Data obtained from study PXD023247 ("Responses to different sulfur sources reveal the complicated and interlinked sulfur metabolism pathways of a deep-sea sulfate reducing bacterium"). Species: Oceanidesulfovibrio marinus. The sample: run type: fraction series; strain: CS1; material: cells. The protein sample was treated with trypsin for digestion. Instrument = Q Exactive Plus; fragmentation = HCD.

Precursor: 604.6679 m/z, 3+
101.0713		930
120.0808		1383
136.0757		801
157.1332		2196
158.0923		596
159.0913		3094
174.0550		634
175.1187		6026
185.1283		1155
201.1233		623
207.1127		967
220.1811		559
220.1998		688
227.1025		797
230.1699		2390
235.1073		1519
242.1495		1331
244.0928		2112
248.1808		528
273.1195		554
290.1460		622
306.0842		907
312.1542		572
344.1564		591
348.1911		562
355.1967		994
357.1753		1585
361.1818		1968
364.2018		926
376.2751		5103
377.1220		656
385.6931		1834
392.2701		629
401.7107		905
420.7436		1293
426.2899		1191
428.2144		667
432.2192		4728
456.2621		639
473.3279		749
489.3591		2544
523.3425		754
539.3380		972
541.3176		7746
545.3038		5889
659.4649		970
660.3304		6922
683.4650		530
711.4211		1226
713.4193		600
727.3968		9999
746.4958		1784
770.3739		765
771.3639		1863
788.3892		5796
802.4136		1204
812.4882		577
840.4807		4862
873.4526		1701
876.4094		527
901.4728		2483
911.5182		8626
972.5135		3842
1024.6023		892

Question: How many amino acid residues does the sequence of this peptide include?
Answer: A total of 14 residues.

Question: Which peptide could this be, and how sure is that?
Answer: [TMT6plex]-PVDWLAIQDIAADR
Assignment confidence: 99%

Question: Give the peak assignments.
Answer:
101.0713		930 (imm(Q))
120.0808		1383 (?)
136.0757		801 (?)
157.1332		2196 (LA-CO internal)
158.0923		596 (y1-NH3)
159.0913		3094 (imm(W))
174.0550		634 (?)
175.1187		6026 (y1)
185.1283		1155 (LA internal)
201.1233		623 (?)
207.1127		967 (?)
220.1811		559 (?)
220.1998		688 (?)
227.1025		797 (?)
230.1699		2390 (cleaved tag)
235.1073		1519 (?)
242.1495		1331 (IQ internal)
244.0928		2112 (QD internal)
248.1808		528 (?)
273.1195		554 (y2-NH3)
290.1460		622 (y2)
306.0842		907 (?)
312.1542		572 (?)
344.1564		591 (y3-NH3)
348.1911		562 (?)
355.1967		994 (?)
357.1753		1585 (IQD internal)
361.1818		1968 (y3)
364.2018		926 (?)
376.2751		5103 (?)
377.1220		656 (?)
385.6931		1834 (y7-H2O^2+)
392.2701		629 (?)
401.7107		905 (?)
420.7436		1293 (?)
426.2899		1191 (b2)
428.2144		667 (AIQD internal)
432.2192		4728 (y4)
456.2621		639 (?)
473.3279		749 (?)
489.3591		2544 (?)
523.3425		754 (?)
539.3380		972 (?)
541.3176		7746 (b3)
545.3038		5889 (y5)
659.4649		970 (?)
660.3304		6922 (y6)
683.4650		530 (?)
711.4211		1226 (?)
713.4193		600 (?)
727.3968		9999 (b4)
746.4958		1784 (?)
770.3739		765 (y7-H2O)
771.3639		1863 (y7-NH3)
788.3892		5796 (y7)
802.4136		1204 (?)
812.4882		577 (a5)
840.4807		4862 (b5)
873.4526		1701 (?)
876.4094		527 (?)
901.4728		2483 (y8)
911.5182		8626 (b6)
972.5135		3842 (y9)
1024.6023		892 (b7)

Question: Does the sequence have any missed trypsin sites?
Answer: None were missed.

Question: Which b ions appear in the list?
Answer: b2, b3, b4, b5, b6 and b7.

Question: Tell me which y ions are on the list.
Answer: y1, y2, y3, y4, y5, y6, y7, y8 and y9.

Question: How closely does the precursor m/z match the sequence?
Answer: theoretical_mz=604.6666; error=+2.1 ppm.